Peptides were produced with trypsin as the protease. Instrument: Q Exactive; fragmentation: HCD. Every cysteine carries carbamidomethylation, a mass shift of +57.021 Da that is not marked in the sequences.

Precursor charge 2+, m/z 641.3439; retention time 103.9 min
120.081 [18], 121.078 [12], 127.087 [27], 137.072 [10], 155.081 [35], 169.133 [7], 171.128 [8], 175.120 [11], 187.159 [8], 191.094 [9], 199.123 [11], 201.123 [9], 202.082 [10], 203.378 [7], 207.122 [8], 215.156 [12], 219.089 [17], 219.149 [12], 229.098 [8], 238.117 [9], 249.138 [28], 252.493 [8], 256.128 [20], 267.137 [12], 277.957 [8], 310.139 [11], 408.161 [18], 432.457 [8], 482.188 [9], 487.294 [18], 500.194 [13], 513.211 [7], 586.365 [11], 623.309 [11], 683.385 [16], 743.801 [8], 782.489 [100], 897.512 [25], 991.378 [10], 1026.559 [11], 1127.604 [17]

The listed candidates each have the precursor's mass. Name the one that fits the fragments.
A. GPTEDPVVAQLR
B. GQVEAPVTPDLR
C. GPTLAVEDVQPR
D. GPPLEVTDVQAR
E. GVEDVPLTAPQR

Best fit: A

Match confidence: secure
What each peak is:
y7: 782.489
b2: 155.081
a2: 127.087
y8: 897.512
b3: 256.128
y4: 487.294
y10: 1127.604
b5: 500.194
y9: 1026.559
y5: 586.365
y1: 175.120
b2-H2O: 137.072
b3-H2O: 238.117
b5-H2O: 482.188